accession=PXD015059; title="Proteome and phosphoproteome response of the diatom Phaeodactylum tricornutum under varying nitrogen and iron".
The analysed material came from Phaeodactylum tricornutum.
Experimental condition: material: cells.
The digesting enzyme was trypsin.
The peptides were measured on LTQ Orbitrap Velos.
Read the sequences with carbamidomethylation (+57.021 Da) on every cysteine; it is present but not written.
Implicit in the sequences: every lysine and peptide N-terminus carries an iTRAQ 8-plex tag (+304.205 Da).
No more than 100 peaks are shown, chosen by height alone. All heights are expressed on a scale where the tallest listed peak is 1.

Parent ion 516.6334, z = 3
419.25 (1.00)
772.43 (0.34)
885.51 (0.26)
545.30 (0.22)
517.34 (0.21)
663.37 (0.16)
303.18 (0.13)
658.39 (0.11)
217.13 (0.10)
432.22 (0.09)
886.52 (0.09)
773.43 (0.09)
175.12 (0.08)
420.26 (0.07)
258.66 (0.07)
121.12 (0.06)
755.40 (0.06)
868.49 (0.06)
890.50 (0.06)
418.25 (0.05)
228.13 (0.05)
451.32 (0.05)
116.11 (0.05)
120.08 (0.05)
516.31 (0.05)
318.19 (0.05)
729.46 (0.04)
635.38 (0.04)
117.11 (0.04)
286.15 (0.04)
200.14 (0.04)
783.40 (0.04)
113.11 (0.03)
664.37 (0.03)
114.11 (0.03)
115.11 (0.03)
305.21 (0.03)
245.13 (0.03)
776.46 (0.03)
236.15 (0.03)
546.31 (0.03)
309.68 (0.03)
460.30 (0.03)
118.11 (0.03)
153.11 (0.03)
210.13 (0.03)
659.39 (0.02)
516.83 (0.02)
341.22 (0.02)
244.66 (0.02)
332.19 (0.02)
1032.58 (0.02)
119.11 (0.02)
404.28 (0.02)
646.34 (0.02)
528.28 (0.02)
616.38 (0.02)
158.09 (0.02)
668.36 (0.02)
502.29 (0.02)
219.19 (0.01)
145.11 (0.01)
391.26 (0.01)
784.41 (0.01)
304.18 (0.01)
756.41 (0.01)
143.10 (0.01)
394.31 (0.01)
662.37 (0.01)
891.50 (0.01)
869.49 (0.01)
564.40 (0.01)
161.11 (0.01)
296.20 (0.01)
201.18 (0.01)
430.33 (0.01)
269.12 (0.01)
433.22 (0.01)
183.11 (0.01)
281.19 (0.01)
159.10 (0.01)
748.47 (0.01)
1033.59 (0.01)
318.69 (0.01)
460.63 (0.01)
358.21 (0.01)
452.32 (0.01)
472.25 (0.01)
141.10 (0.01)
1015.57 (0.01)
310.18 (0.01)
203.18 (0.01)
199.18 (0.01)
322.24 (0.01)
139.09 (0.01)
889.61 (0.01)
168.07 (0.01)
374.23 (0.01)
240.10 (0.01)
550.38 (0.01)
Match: NPFLNLLEQR - 99%
PTMs: only the fixed ones
Monoisotopic mass: 1546.8774 Da
Error: +0.6 ppm
Cleavages seen: 9 of 9
Stretches of unproven order: none
Fragment matches: 419.25 = b(1) | 772.43 = y(6) | 885.51 = y(7) | 545.30 = y(4) | 663.37 = b(3) | 303.18 = y(2) | 658.39 = y(5) | 217.13 = internal-PF-CO | 432.22 = y(3) | 886.52 = y(7) 13C | 773.43 = y(6) 13C | 175.12 = y(1) | 420.26 = b(1) 13C | 121.12 = reporter | 755.40 = y(6)-NH3 | 868.49 = y(7)-NH3 | 890.50 = b(5) | 228.13 = internal-LN | 116.11 = reporter | 635.38 = a(3) | 117.11 = reporter | 286.15 = y(2)-NH3 | 200.14 = internal-LN-CO | 113.11 = reporter | 664.37 = b(3) 13C | 114.11 = reporter | 115.11 = reporter | 305.21 = intact tag | 245.13 = internal-PF | 776.46 = b(4) | 546.31 = y(4) 13C | 118.11 = reporter | 659.39 = y(5) 13C | 341.22 = internal-LNL | 1032.58 = y(8) | 119.11 = reporter | 646.34 = b(3)-NH3 | 528.28 = y(4)-NH3 | 158.09 = y(1)-NH3 | 391.26 = a(1) | 304.18 = y(2) 13C | 756.41 = y(6)-NH3 13C | 891.50 = b(5) 13C | 869.49 = y(7)-NH3 13C | 433.22 = y(3) 13C | 748.47 = a(4) | 1033.59 = y(8) 13C | 358.21 = internal-PFL | 472.25 = internal-PFLN